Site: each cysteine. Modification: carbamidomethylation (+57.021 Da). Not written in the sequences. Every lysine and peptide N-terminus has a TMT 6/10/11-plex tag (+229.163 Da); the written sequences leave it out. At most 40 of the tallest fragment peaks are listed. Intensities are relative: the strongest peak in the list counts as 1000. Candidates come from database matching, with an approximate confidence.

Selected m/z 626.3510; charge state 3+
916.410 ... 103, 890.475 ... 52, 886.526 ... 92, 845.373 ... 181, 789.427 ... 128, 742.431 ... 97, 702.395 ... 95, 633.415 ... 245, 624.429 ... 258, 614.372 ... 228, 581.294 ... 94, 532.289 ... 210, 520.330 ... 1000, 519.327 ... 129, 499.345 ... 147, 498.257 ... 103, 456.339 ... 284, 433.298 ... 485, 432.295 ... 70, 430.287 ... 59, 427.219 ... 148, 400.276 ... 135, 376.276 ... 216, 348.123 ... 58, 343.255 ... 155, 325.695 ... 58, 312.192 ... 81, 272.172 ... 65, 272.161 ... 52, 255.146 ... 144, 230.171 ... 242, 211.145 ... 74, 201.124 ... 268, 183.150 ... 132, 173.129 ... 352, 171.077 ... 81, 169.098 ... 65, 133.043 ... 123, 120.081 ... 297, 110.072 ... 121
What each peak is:
  272.172 y2 +PR
  532.289 y4 +PY
  702.395 y6 +GL
  789.427 y7 +S
  890.475 y8 +T
  343.255 b1 +L
  456.339 b2 +L
  624.429 b4 +PA
  886.526 b6 +FN(deam)
  255.146 y2-NH3
  120.081 immonium F
  230.171 whole tag
Best match: LLPAFN(deam)TTSGLPYPR, probability 99%
Modified residues: deamidation on N6
Chemical formula: C85[13C]4H138N19[15N]O24
Precursor mass error: +0.8 ppm
Intensity explained: 29%
Cleavages seen: 9 of 14
Taxon: Mus musculus
Observed mass: 1876.031 Da
Order not fixed by the main ion series: P3-A4, F5-N6, G10-L11, P12-Y13, P14-R15

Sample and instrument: The sample is from Mus musculus. The sample: strain: C57BL/6J; material: pancreatic islets.